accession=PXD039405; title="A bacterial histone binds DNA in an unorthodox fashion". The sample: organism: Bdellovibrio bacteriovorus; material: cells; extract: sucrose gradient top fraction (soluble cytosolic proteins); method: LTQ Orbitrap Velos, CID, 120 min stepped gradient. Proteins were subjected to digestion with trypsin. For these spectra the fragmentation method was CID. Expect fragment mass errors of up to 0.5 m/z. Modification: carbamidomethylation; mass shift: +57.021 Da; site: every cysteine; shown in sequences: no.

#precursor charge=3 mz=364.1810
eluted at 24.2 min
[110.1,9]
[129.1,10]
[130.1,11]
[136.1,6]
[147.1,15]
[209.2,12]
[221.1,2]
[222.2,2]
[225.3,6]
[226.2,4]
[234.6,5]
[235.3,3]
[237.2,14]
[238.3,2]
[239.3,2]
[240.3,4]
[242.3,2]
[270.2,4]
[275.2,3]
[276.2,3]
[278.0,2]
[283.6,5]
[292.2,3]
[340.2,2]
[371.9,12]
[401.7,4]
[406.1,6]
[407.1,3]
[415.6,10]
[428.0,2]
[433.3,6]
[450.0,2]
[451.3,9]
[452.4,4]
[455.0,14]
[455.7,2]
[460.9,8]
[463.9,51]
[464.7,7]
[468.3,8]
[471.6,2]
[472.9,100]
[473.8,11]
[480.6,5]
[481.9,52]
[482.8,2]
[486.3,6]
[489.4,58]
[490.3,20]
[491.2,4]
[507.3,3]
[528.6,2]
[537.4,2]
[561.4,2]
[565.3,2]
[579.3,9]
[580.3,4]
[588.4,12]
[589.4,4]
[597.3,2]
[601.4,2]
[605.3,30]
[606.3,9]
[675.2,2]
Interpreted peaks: {"147.1": "y1 +K", "486.3": "y4 +HSD", "601.4": "y5 +D", "270.2": "b2 +RI", "605.3": "b5 +GYD", "371.9": "b6^2 +H", "415.6": "b7^2 +S", "472.9": "b8^2 +D", "130.1": "y1-17", "463.9": "b8-18^2", "129.1": "a1 or y1-18", "110.1": "imm H", "136.1": "imm Y", "606.3": "b5+i"}
Best candidate: RIGYDHSDK [0.98]
Bonds covered: 6 of 8 | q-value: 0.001 | From protein: S-adenosylmethionine synthase (metK, Q6MPK2) | Species: Bdellovibrio bacteriovorus | Measured neutral mass: 1089.521 Da | Order not shown by the fragments: R1-I2, G3-Y4